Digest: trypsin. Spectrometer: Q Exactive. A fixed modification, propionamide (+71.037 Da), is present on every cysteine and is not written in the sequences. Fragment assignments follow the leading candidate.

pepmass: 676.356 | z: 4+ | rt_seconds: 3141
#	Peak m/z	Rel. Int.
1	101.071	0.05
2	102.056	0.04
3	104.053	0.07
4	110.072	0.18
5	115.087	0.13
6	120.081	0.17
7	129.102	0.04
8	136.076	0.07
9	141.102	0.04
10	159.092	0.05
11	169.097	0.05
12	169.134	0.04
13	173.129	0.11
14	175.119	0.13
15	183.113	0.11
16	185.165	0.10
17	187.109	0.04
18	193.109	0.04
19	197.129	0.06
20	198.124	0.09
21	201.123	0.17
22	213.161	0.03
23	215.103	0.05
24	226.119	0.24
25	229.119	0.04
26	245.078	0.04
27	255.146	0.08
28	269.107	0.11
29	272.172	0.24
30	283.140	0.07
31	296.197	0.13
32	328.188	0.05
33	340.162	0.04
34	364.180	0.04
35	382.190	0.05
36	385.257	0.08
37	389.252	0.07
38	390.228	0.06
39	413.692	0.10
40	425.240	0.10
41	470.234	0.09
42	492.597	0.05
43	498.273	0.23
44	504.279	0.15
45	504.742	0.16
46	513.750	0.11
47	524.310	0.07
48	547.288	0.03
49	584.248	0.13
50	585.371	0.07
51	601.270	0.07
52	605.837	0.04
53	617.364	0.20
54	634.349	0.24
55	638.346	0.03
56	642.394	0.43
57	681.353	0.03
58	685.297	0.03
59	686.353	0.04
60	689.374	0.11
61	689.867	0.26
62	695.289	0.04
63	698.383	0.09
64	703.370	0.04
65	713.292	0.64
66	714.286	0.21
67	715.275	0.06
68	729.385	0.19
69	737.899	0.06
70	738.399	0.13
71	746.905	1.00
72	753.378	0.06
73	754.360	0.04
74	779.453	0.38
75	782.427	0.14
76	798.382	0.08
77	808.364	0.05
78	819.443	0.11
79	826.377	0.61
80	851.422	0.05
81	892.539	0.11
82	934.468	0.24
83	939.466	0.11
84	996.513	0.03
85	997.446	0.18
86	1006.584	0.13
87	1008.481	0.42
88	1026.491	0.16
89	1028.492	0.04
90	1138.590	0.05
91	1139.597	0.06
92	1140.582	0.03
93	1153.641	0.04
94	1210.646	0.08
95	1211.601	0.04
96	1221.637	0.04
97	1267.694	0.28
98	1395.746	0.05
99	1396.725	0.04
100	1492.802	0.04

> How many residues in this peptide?
The peptide is 25 residues long.

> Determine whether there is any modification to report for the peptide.
No modifications to list.

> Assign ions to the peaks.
{"101.07": "imm Q", "102.06": "imm E", "104.05": "imm M", "110.07": "imm H", "120.08": "imm F", "141.10": "int(AP-CO)", "169.10": "int(AP)", "173.13": "int(LS-CO)", "175.12": "y1", "183.11": "int(LS-H2O)", "198.12": "int(PQ-CO)", "201.12": "int(LS)", "226.12": "int(PQ)", "245.08": "int(DE)", "255.15": "y2-NH3", "269.11": "b2", "272.17": "y2", "283.14": "int(PQG)", "340.16": "int(PQGG)", "364.18": "b3-H2O", "382.19": "b3", "385.26": "y3", "390.23": "y7 2+", "413.69": "b7 2+", "470.23": "b8 2+", "498.27": "y14 3+", "504.74": "b9-H2O 2+", "513.75": "b9 2+", "584.25": "b5", "585.37": "y5", "601.27": "int(PQGGFN)", "605.84": "y11 2+", "634.35": "y12 2+", "642.39": "y6", "685.30": "a6", "689.37": "y13-H2O 2+", "689.87": "y13-NH3 2+", "695.29": "b6-H2O", "698.38": "y13 2+", "713.29": "b6", "737.90": "y14-H2O 2+", "738.40": "y14-NH3 2+", "746.91": "y14 2+", "779.45": "y7", "782.43": "y15 2+", "798.38": "a7", "808.36": "b7-H2O", "826.38": "b7", "892.54": "y8", "939.47": "b8", "1006.58": "y9", "1008.48": "b9-H2O", "1026.49": "b9", "1153.64": "y10", "1267.69": "y12", "1395.75": "y13", "1492.80": "y14"}

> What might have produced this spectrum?
HMLSDEILSLAPQGGFNLHGSLLPR
Confidence: probable, 90%
Alternatives: -

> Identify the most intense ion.
Identity of m/z 746.905: y14 2+ - the last 14 residues (PQGGFNLHGSLLPR), charge 2+.

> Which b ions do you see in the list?
b2, b3, b5, b6, b7, b8 and b9.

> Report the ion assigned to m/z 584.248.
The identity of the m/z 584.248 peak is b5: the first 5 residues (HMLSD), charge 1+.

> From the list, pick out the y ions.
y1, y2, y3, y5, y6, y7, y8, y9, y10, y11, y12, y13, y14 and y15.